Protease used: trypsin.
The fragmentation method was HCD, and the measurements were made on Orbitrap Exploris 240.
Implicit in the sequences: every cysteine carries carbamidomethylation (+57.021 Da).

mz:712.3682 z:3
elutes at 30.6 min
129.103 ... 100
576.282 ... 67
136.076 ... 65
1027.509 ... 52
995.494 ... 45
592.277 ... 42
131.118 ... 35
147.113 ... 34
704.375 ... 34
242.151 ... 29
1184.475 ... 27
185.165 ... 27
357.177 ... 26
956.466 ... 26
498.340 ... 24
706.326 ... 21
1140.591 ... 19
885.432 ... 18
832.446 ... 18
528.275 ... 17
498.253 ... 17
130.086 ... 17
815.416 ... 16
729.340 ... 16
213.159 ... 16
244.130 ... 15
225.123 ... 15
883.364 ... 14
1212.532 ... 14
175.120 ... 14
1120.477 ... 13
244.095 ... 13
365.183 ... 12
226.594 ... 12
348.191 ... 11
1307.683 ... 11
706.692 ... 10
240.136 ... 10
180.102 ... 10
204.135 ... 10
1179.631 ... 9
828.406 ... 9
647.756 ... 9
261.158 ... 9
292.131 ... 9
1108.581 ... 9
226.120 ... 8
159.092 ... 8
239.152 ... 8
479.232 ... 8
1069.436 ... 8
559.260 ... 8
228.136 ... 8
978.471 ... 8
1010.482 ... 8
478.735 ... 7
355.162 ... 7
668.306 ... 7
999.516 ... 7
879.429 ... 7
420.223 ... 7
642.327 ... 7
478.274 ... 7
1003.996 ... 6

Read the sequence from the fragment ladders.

A precursor at m/z 712.3682 with charge 3+ means a neutral mass of 2134.083 Da.

Reading from the C-terminal end, the y series starts at water plus a proton (19.018):
y1 147.113: +128.095 = K
y2 261.158: +114.045 = N
y3 348.191: +87.033 = S
y4 479.232: +131.041 = M
y5 576.282: +97.050 = P
y6 704.375: +128.093 = K
y7 832.446: +128.071 = Q
y8 995.494: +163.048 = Y
y9 1108.581: +113.087 = L/I
y10 1179.631: +71.050 = A
y? 1307.683: +128.052 = a gap that could be Q, or A + G
Going from the last y ion to the whole peptide (MH+): 827.41 = an unresolved gap

The b ladder begins at 1.007 (a proton) and is read from the N-terminus:
b2 244.130: +243.123 = a gap that could be D + K, or R + S
b? 729.340: +485.210 = an unresolved gap
b? 828.406: +99.066 = V
b? 885.432: +57.026 = G
b? 956.466: +71.034 = A
b? 1027.509: +71.043 = A
b? 1140.591: +113.082 = L/I

Result: <243.123><485.210>VGAALYQKPMSNK, incomplete where a mass is shown. Any L could be I.

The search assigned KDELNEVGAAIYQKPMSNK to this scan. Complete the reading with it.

243.123 Da is KD, whose residues add up to 243.122.
485.210 Da is ELNE, whose residues add up to 485.212.
The whole peptide comes to 2134.073 Da, against 2134.083 measured.

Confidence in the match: 0.99
Peak assignments:
mz,ion
147.113,y1+
261.158,y2+
348.191,y3+
479.232,y4+
576.282,y5+
704.375,y6+
832.446,y7+
995.494,y8+
498.253,y8++
1108.581,y9+
1179.631,y10+
1307.683,y12+
1003.996,y18++
244.130,b2+
729.340,b6+
828.406,b7+
885.432,b8+
956.466,b9+
478.735,b9++
1027.509,b10+
1140.591,b11+
129.103,y1-H2O+
130.086,y1-NH3+
559.260,y5-NH3+
815.416,y7-NH3+
978.471,y8-NH3+
226.120,b2-H2O+
355.162,b3-H2O+
1010.482,b10-NH3+
999.516,a10+
706.692,p-NH3+++
228.136,int LN
244.095,int NE
292.131,int YQ
357.177,int ELN
420.223,int YQK
136.076,immonium Y